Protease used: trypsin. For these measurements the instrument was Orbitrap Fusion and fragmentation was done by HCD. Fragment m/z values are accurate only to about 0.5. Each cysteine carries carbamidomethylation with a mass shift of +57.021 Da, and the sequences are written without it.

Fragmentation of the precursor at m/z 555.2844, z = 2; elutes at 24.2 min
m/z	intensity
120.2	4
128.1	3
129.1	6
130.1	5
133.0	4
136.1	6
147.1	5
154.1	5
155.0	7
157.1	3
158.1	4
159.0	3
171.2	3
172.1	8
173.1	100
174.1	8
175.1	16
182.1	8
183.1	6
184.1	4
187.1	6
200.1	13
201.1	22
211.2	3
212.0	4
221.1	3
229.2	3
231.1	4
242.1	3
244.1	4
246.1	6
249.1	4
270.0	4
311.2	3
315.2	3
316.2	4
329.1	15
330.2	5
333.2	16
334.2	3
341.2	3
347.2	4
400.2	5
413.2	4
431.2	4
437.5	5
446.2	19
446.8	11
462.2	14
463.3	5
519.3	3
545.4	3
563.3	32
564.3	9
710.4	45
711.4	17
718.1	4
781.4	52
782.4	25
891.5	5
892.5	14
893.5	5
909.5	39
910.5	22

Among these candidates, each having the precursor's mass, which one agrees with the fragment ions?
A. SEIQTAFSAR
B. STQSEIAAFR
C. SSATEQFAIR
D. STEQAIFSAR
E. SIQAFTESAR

E; SIQAFTESAR.

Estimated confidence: 99%
Interpreted peaks:
- y1, 175.1
- y2, 246.1
- y3, 333.2
- y4, 462.2
- y5, 563.3
- y6, 710.4
- y7, 781.4
- y8, 909.5
- b2, 201.1
- b3, 329.1
- b4, 400.2
- y1-18, 157.1
- y1-17, 158.1
- y2-17, 229.2
- y3-18, 315.2
- y3-17, 316.2
- y8-18, 891.5
- y8-17, 892.5
- y8-18^2+, 446.2
- b3-18, 311.2
- a2, 173.1
- a5, 519.3
- F immonium, 120.2
- y4 iso1, 463.3
- y5 iso1, 564.3
- y6 iso1, 711.4
- y7 iso1, 782.4
- y8-17 iso1, 893.5
- y8 iso1, 910.5